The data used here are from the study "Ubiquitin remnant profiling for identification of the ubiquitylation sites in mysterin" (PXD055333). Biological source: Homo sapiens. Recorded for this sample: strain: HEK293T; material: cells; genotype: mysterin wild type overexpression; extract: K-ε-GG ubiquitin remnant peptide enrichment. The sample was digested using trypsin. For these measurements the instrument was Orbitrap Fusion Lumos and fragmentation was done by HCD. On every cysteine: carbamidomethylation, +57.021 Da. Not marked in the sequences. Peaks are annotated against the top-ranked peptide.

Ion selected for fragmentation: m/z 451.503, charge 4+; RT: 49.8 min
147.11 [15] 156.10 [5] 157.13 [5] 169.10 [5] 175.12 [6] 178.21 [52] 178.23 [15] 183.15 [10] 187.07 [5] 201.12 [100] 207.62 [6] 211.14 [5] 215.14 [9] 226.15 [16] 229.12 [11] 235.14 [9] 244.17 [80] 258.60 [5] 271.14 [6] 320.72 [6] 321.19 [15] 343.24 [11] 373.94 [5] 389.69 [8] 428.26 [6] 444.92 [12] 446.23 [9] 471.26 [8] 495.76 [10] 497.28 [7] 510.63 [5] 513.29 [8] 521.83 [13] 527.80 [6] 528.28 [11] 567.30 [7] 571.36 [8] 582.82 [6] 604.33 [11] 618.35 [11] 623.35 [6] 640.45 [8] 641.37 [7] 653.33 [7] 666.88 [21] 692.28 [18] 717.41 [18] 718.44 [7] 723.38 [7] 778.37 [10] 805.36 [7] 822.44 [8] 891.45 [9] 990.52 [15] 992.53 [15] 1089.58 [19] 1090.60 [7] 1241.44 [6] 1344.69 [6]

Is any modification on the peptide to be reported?
Yes, record a diglycine remnant of ubiquitin on K3.

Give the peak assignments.
147.11 -> y_1+ +K; 244.17 -> y_2+ +P; 343.24 -> y_3+ +V; 718.44 -> y_6+ +YLV; 428.26 -> y_7++ +H; 582.82 -> y_10++ +ATH; 618.35 -> y_11++ +A; 666.88 -> y_12++ +P; 444.92 -> y_12+++; 229.12 -> b_2+ +DI; 471.26 -> b_3+ +K(gg); 226.15 -> y_2-H2O+; 1344.69 -> b_11-NH3+; 201.12 -> a_2+

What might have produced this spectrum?
#1 DIK(gg)PAATHHYLVVPK - 99%

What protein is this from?
Adenosine 5'-monophosphoramidase HINT3 (HINT3, Q9NQE9), residues 76 to 90.

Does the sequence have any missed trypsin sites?
It has none.